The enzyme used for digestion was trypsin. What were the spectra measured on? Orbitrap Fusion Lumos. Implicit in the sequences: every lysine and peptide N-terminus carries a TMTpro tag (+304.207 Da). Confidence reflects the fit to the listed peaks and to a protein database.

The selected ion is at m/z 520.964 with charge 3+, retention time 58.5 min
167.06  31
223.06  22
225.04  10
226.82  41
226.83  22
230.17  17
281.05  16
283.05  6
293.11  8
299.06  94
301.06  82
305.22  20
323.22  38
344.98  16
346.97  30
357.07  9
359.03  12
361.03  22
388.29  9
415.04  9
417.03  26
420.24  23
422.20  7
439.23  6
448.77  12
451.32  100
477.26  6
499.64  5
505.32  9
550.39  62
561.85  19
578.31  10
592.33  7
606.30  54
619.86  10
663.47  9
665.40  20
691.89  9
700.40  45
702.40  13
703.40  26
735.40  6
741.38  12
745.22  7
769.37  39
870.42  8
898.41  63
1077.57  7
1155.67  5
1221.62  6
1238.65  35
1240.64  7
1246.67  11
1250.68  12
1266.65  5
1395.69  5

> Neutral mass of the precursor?
Subtract 1.00728 from the m/z and multiply the result by 3: 1559.870 Da.

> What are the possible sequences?
- N[Deamidated]GEYEIVK (confident, 99%)

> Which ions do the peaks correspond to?
305.22 (cleaved tag), 420.24 (b1), 451.32 (y1), 477.26 (b2), 550.39 (y2), 578.31 (a3), 606.30 (b3), 663.47 (y3), 741.38 (a4), 769.37 (b4), 870.42 (a5), 898.41 (b5)

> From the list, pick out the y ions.
y1, y2 and y3.

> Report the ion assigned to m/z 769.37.
The annotation at m/z 769.37 is b4, which stands for the first 4 residues (NGEY), charge 1+.